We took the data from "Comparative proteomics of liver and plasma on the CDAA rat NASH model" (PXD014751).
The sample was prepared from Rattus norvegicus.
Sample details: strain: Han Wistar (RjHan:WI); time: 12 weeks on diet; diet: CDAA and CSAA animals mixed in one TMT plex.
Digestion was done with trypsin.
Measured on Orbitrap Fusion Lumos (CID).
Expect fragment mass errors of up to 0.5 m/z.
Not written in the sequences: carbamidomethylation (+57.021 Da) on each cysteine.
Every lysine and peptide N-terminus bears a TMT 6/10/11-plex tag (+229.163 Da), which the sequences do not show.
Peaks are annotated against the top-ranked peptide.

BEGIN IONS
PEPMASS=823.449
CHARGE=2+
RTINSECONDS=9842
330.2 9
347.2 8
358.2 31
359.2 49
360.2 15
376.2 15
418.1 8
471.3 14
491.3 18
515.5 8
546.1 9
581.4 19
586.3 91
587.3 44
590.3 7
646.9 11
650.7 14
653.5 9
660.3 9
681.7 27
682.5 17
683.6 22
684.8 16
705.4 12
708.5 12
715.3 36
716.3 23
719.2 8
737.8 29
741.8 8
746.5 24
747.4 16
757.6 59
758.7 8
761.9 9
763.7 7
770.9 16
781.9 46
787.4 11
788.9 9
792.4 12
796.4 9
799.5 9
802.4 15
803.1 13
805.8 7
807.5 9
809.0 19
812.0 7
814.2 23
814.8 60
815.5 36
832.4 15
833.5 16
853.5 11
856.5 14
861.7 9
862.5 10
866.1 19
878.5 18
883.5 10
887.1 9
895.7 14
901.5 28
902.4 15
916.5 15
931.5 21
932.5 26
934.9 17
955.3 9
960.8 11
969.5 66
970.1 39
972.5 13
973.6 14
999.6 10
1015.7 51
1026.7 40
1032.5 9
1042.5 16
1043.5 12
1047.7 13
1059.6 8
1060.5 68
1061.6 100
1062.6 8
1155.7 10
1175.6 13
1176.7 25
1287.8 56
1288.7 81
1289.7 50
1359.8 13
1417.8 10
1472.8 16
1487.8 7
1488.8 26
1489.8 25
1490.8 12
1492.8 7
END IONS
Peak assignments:
330.2,a1
358.2,b1
359.2,y3
360.2,y3 iso1
471.3,b2
586.3,b3
715.3,b4
796.4,b5-H2O
814.8,parent-H2O++
832.4,y8
883.5,b6-H2O
901.5,b6
902.4,b6 iso1
931.5,y9
972.5,b7
1042.5,b8-NH3
1059.6,b8
1060.5,y10
1175.6,y11
1287.8,b10
1288.7,y12
1289.7,y12 iso1
Leading candidate: QLDEVSASIDALR
Estimated probability: 0.99
Modifications: only the fixed ones; Theoretical neutral mass: 1644.8886 Da; Bonds covered: 9 of 12; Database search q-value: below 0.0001; Protein match: 2-Hydroxyacid oxidase 2 (Hao2, Q07523); Location: 252-264; Species: Rattus norvegicus; Residues the ladder does not order: I9-D10, A11-R13